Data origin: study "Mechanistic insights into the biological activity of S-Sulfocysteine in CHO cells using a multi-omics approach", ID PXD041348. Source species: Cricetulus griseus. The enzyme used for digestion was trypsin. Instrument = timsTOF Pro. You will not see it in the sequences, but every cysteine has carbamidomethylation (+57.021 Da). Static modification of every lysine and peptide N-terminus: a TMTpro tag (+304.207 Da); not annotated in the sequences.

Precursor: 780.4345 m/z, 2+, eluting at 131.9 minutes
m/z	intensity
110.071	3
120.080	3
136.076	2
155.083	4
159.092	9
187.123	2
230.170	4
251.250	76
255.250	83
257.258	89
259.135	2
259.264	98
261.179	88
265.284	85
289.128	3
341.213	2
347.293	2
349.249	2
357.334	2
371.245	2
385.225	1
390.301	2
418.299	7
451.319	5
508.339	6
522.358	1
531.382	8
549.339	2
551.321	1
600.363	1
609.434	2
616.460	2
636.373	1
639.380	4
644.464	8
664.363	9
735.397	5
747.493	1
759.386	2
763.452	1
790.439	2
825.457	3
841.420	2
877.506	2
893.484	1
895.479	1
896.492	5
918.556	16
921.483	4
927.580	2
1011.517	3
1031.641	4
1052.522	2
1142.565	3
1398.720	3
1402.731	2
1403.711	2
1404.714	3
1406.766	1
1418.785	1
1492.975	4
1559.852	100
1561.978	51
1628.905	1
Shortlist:
1) LMDAWMGK, 90%
Formula: C58[13C]14H116N12[15N]4O17S2
Monoisotopic mass: 1558.8497 Da
Error: +3.0 ppm
Share of listed intensity explained: 20%
Bond coverage: 7 of 7
Precursor neutral mass: 1558.854 Da
Order taken from the database: none
Peaks accounted for: 159.09 imm. W | 390.30 a1 | 418.30 b1 | 451.32 y1 | 508.34 y2 | 549.34 b2 | 636.37 a3 | 639.38 y3 | 664.36 b3 | 735.40 b4 | 825.46 y4 | 893.48 a5 | 896.49 y5 | 921.48 b5 | 1011.52 y6 | 1052.52 b6 | 1142.57 y7 | 1559.85 parent